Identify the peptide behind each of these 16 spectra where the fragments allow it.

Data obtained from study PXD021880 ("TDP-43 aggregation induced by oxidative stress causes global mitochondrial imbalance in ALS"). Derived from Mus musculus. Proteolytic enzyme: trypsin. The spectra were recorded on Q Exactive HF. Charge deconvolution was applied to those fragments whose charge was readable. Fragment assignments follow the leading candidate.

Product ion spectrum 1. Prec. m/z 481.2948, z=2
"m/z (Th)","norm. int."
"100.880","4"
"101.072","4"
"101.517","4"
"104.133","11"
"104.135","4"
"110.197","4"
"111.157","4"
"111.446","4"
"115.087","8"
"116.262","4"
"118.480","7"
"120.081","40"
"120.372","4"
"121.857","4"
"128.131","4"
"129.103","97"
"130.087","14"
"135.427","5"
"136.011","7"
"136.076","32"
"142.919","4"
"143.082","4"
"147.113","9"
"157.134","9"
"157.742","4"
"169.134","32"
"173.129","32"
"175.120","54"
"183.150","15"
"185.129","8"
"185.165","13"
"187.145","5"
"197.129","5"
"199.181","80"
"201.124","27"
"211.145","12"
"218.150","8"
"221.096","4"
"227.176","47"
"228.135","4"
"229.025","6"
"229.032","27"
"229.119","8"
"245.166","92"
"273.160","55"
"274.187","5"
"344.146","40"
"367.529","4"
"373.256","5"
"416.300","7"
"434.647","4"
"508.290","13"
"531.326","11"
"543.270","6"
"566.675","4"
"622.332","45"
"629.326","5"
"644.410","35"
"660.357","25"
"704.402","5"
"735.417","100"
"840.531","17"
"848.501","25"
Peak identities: 136.076 [Y immonium]; 175.120 [y1]; 199.181 [a2]; 227.176 [b2]; 274.187 [y2]; 508.290 [y4]; 622.332 [y5]; 735.417 [y6]; 848.501 [y7]
Ranking:
- LLLNYAVR (confidence 95%)
Calculated monoisotopic mass: 960.5757 Da

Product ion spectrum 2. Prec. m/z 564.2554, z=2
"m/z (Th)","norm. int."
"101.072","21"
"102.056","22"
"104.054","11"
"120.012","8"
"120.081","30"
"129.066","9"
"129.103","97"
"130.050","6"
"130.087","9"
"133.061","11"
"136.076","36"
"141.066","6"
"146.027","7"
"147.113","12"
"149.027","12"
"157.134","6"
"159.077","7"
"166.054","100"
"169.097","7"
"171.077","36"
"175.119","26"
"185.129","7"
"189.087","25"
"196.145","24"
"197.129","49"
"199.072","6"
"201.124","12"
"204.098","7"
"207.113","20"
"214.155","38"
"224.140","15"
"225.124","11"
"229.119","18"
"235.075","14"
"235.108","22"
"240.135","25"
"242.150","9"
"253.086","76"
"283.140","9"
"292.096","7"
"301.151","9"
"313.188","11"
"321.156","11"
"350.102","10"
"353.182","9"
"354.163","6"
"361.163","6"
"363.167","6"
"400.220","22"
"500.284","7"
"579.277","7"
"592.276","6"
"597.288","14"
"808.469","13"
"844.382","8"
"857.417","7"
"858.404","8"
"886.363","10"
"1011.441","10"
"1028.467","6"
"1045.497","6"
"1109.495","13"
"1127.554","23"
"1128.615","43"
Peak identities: none
Ranking: unknown

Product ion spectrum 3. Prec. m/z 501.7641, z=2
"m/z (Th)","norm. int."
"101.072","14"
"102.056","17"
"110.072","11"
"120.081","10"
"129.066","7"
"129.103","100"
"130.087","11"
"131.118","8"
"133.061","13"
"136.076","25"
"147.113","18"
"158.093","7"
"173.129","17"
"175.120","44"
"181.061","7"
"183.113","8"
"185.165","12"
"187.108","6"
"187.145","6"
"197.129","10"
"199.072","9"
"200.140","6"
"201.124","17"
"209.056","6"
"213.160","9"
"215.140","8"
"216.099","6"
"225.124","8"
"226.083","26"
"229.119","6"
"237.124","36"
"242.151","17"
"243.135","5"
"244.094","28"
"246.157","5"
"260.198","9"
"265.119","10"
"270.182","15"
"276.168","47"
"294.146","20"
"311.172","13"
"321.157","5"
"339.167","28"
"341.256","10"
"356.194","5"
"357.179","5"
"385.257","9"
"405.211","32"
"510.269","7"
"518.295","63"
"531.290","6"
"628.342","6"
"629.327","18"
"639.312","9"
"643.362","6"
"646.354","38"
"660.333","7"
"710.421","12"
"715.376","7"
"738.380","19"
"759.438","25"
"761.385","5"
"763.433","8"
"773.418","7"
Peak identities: none
Ranking: no peptide assigned

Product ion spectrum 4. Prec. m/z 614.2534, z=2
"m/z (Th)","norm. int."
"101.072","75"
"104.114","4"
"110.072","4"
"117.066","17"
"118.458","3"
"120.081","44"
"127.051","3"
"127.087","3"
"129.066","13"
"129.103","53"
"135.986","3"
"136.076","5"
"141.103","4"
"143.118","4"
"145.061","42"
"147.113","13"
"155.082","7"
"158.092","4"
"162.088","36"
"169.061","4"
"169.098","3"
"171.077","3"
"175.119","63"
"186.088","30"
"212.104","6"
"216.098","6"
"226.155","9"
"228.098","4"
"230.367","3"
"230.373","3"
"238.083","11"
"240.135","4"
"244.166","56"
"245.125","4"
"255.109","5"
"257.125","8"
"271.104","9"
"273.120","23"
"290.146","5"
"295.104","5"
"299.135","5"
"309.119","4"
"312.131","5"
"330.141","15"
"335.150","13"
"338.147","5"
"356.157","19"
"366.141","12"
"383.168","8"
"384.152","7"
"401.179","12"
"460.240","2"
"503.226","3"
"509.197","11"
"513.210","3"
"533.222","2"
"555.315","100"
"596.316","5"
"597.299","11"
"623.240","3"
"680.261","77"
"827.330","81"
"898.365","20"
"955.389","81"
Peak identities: none
Ranking: unknown

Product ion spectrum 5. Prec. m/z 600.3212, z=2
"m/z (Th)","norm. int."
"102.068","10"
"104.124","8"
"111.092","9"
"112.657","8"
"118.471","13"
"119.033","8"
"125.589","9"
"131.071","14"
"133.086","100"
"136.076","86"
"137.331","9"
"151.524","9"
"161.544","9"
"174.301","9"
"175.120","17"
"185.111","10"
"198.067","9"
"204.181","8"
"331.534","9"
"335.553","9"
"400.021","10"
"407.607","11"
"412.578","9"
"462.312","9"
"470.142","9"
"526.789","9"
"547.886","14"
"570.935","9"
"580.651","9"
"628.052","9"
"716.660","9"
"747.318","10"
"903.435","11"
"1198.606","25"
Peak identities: none
Ranking: no peptide assigned

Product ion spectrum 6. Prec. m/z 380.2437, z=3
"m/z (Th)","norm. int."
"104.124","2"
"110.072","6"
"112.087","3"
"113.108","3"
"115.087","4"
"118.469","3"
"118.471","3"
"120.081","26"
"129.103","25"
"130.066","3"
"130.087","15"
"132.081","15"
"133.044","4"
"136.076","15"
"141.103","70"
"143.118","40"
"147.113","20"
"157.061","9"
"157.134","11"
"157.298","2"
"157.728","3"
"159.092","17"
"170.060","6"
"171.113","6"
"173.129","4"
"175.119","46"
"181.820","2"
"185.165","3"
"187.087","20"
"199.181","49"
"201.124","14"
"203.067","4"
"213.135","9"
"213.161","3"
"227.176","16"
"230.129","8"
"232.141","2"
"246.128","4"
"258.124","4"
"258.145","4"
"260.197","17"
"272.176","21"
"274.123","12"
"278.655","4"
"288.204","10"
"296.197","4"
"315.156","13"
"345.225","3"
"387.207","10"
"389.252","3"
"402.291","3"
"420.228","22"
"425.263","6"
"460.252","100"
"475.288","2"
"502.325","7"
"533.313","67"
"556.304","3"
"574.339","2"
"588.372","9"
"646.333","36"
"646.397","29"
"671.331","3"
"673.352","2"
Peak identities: none
Ranking: unassigned

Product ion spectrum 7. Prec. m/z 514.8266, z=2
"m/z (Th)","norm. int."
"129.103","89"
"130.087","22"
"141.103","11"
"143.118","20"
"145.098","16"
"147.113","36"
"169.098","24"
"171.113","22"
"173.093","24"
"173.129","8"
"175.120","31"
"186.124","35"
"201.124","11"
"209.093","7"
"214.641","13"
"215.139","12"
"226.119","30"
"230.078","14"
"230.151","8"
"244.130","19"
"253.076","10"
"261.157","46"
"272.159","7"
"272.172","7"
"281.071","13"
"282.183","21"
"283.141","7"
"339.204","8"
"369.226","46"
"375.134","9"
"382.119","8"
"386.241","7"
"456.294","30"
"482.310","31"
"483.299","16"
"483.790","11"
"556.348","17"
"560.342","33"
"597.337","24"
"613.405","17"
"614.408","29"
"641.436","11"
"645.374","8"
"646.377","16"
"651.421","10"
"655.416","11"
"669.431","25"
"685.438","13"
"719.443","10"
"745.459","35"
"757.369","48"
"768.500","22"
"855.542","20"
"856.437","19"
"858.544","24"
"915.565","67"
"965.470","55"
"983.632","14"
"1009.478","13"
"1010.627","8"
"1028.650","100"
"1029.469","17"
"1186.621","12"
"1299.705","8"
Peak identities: none
Ranking: unidentified

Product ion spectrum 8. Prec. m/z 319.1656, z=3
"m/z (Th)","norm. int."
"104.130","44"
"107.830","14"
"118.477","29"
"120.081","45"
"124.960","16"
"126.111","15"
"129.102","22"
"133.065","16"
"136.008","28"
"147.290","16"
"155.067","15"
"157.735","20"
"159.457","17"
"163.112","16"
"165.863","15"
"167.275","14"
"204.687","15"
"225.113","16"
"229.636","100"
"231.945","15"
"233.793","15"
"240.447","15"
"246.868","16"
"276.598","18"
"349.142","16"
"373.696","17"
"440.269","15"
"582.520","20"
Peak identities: none
Ranking: no reliable match

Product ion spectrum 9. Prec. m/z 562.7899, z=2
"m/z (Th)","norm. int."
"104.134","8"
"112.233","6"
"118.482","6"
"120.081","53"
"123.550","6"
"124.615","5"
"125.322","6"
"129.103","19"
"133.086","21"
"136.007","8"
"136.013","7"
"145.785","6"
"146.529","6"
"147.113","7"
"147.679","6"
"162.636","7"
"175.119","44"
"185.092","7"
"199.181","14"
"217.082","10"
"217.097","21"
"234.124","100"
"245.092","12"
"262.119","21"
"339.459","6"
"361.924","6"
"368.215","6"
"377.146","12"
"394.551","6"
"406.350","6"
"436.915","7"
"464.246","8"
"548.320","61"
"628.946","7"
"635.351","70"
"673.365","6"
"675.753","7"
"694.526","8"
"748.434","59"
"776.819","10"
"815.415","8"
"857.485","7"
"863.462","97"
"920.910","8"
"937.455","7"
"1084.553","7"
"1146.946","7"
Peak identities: none
Ranking: no reliable match

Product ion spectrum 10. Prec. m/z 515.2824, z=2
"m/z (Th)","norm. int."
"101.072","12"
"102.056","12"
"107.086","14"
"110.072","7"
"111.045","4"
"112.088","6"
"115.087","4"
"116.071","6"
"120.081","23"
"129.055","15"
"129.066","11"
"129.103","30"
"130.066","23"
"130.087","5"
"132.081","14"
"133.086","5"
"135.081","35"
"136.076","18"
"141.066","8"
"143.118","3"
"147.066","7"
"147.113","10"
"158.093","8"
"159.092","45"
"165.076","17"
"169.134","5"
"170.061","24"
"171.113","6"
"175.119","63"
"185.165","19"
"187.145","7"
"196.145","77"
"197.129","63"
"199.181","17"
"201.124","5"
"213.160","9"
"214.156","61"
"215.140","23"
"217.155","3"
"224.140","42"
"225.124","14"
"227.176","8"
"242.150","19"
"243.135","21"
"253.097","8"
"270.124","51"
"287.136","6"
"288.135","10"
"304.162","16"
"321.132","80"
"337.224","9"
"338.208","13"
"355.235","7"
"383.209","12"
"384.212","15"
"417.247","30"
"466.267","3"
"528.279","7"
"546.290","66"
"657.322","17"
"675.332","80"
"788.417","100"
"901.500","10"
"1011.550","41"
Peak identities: 101.072 [a1]; 102.056 [E immonium]; 112.088 [R-NH3 immonium]; 158.093 [y1-NH3]; 175.119 [y1]; 199.181 [internal-LL-CO]; 214.156 [a2]; 215.140 [internal-LE-CO]; 224.140 [b2-H2O]; 225.124 [b2-NH3]; 227.176 [internal-LL]; 242.150 [b2]; 243.135 [internal-LE]; 287.136 [y2-NH3]; 304.162 [y2]; 337.224 [b3-H2O]; 338.208 [b3-NH3]; 355.235 [b3]; 417.247 [y3]; 466.267 [b4-H2O]; 528.279 [y4-H2O]; 546.290 [y4]; 657.322 [y5-H2O]; 675.332 [y5]; 788.417 [y6]; 901.500 [y7]
Ranking:
- QLLEELER (confidence 99%)
Calculated monoisotopic mass: 1028.5502 Da

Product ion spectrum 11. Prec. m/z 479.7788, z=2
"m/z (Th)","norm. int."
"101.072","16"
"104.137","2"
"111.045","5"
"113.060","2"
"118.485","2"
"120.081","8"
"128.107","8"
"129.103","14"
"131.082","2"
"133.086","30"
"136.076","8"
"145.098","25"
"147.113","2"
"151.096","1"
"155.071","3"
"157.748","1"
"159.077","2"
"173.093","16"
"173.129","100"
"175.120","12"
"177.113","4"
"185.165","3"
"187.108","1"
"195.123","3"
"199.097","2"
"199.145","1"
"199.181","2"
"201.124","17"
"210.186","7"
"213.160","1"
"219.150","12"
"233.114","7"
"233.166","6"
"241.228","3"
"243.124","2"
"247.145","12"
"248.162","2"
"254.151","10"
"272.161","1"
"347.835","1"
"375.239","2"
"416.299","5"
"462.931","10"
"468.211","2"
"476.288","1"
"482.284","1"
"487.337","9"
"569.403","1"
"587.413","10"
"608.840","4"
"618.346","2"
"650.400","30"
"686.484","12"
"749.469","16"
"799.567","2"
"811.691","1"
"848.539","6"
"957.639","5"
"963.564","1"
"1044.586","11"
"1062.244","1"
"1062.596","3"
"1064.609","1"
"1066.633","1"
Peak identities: none
Ranking: no reliable match

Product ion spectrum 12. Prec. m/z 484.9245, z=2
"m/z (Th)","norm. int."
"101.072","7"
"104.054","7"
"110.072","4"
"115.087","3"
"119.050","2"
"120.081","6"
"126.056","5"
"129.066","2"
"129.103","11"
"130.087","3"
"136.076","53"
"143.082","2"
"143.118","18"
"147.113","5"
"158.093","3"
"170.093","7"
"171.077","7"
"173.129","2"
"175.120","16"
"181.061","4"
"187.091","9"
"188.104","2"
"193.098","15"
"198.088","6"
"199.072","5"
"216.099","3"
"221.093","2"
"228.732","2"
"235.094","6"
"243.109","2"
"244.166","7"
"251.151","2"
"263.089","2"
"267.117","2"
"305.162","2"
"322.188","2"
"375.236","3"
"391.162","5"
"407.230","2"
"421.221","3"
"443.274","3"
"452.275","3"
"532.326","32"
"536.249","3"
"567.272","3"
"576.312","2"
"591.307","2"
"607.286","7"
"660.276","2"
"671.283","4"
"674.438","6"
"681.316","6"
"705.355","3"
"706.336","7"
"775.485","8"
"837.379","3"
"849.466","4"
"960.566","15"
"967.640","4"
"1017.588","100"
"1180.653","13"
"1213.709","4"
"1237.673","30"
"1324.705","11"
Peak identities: none
Ranking: no reliable match

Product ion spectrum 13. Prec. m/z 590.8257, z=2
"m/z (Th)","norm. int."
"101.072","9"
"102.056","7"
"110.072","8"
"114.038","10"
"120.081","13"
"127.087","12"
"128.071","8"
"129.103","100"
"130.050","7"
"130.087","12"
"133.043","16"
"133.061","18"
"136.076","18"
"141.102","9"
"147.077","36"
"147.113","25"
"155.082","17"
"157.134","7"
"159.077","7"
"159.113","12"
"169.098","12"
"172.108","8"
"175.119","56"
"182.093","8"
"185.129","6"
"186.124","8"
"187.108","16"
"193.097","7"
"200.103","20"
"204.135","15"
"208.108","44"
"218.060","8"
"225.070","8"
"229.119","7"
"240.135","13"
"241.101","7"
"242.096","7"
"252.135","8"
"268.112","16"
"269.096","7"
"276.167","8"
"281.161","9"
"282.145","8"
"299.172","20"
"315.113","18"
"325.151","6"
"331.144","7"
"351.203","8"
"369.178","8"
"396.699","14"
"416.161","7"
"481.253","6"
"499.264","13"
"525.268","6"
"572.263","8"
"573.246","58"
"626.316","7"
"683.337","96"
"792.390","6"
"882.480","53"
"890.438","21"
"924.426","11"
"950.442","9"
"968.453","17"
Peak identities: none
Ranking: no reliable match

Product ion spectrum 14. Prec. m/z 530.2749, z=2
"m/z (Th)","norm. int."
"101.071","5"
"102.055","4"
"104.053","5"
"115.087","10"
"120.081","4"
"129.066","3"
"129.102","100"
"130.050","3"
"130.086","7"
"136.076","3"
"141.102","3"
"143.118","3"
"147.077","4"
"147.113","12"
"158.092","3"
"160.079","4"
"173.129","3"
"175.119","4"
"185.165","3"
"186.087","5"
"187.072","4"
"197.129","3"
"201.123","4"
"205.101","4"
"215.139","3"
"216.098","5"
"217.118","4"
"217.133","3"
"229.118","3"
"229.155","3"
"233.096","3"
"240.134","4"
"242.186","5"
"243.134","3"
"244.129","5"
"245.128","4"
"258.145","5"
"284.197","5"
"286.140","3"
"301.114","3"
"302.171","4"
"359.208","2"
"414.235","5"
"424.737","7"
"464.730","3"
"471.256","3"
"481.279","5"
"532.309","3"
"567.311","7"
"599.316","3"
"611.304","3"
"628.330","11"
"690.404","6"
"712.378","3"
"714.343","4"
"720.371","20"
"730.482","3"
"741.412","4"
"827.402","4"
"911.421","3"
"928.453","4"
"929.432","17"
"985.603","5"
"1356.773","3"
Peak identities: none
Ranking: no peptide assigned

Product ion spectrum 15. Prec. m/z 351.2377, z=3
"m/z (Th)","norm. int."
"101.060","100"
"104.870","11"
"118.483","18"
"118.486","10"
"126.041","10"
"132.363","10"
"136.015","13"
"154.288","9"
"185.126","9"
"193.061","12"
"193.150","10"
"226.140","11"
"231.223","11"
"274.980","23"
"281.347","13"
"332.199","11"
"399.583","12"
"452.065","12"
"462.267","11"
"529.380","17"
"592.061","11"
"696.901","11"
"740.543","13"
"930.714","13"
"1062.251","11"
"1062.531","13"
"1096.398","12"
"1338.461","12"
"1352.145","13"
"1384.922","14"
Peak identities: 529.380 [y4]
Ranking:
- LIPQALKLR (confidence 60%)
- another sequence or form (confidence 40%)

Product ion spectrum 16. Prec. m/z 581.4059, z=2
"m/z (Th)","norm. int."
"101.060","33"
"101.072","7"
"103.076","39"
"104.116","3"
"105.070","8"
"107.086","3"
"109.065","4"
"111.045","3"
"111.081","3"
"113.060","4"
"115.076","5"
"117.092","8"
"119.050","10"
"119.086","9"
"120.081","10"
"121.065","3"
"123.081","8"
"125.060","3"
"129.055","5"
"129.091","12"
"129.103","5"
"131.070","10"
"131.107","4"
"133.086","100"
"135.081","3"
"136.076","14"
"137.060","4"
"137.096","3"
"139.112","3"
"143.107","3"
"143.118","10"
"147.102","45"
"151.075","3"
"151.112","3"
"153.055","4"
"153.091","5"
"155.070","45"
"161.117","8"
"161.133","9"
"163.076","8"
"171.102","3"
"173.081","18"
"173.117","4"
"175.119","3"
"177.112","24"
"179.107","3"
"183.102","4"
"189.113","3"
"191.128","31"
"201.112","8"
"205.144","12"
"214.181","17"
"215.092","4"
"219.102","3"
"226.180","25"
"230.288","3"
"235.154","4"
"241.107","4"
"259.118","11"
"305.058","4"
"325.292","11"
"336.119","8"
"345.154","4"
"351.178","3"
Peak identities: none
Ranking: no reliable match